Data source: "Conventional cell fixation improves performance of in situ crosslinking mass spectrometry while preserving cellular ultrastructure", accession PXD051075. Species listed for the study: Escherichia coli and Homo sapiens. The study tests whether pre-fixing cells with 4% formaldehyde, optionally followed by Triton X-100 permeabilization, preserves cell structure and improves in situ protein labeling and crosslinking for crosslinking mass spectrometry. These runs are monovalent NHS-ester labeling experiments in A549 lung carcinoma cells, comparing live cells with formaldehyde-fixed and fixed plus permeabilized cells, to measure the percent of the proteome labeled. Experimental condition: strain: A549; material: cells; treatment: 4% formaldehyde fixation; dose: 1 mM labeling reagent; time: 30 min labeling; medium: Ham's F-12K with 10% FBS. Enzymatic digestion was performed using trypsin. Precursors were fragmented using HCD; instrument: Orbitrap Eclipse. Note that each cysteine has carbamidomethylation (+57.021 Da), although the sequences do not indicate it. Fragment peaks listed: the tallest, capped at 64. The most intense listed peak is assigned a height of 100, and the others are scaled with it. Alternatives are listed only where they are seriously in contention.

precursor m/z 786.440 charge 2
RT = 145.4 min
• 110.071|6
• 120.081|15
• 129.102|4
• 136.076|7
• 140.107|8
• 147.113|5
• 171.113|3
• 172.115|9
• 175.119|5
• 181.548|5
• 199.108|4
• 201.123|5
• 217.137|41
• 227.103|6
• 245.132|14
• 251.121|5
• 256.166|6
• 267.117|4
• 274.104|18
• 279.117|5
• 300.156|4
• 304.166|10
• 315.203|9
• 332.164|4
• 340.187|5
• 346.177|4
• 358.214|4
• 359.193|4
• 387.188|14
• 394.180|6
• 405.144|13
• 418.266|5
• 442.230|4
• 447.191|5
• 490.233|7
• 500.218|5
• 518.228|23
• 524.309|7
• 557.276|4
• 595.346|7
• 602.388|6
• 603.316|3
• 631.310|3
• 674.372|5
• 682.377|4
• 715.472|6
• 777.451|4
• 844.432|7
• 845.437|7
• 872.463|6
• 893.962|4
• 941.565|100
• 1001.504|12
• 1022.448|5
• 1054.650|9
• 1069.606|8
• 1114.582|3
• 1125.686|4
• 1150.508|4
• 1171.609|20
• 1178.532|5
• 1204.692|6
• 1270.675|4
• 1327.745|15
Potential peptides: {"MISDAIPELK(+56.03)ASIK": 0.90}
Formula: C70H122N16O22S
Monoisotopic mass: 1570.8640 Da
Matched intensity: 62%
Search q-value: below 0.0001
Protein match: Malate dehydrogenase, mitochondrial (MDH2, P40926)
Order not shown by the fragments: M1-I2, P7-E8, A11-I13
Fragment matches: 941.565 = y8, 217.137 = a2, 518.228 = b5, 274.104 = int. SDA, 1327.745 = y12, 387.188 = int. ISDA, 245.132 = b2, 304.166 = a3, 1054.650 = y9, 595.346 = int. PELK(+56.03)A, 524.309 = int. PELK(+56.03), 490.233 = a5, 227.103 = int. PE, 256.166 = int. K(+56.03)A, 602.388 = y5, 715.472 = y6, 340.187 = int. IPE, 147.113 = y1, 500.218 = b5-H2O, 418.266 = y4, 447.191 = b4, 201.123 = int. IS, 129.102 = y1-H2O, 682.377 = int. PELK(+56.03)AS, 199.108 = int. PE-CO, 1125.686 = y10, 332.164 = b3, 300.156 = int. DAI, 603.316 = a6, 631.310 = b6